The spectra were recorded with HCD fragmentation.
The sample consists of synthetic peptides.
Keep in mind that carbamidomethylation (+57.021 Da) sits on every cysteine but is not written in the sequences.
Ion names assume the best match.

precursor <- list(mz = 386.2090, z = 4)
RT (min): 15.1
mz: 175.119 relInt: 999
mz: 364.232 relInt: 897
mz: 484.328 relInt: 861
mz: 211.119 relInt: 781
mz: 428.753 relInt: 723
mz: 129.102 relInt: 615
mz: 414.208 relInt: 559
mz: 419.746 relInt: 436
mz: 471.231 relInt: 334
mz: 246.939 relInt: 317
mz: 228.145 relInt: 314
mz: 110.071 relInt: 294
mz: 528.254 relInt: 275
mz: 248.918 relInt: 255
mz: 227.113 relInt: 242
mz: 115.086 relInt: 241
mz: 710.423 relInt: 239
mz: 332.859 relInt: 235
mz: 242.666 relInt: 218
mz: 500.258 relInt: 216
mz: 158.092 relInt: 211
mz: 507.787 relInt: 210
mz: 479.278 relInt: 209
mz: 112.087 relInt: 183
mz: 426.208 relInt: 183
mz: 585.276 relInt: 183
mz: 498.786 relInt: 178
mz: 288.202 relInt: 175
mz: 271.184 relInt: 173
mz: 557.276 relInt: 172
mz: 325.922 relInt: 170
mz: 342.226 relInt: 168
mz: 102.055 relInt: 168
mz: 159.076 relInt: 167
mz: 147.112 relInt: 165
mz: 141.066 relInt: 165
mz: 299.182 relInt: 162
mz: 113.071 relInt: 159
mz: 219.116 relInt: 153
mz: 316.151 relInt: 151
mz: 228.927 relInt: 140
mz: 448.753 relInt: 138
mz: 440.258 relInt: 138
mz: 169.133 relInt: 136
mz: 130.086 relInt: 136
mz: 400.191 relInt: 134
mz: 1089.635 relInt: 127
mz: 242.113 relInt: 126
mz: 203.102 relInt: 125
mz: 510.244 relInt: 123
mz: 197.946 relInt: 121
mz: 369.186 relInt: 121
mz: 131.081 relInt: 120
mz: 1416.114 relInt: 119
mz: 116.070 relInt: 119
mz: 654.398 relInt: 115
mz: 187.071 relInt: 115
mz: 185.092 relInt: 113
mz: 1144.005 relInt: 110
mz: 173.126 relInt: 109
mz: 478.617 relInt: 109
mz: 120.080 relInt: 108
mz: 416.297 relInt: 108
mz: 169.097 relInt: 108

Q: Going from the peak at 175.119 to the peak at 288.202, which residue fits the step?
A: Taking the difference yields 113.083, in agreement with leucine or isoleucine (L/I), residue mass 113.084.

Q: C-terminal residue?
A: R (arginine).

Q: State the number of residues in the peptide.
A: Length: 15 residues.

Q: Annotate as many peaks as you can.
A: 175.119 = y1; 288.202 = y2; 484.328 = y4; 242.666 = y4^2+; 364.232 = y6^2+; 428.753 = y7^2+; 479.278 = y8^2+; 507.787 = y9^2+; 228.145 = b2; 299.182 = b3; 414.208 = b4; 471.231 = b5; 528.254 = b6; 585.276 = b7; 158.092 = y1-NH3; 710.423 = y6-NH3; 419.746 = y7-H2O^2+; 498.786 = y9-H2O^2+; 211.119 = b2-NH3; 227.113 = b5-H2O^2+; 510.244 = b6-H2O; 271.184 = a3; 500.258 = a6; 557.276 = a7; 131.081 = internal GT-CO; 141.066 = internal GT-H2O; 159.076 = internal GT; 187.071 = internal AD; 400.191 = internal RADG; 440.258 = internal SRPV; 102.055 = immonium E; 112.087 = immonium R-NH3

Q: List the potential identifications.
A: ARADGGGTESRPVLR - high

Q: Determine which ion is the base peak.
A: The ion y1 accounts for m/z 175.119: the last residue (R), charge 1+.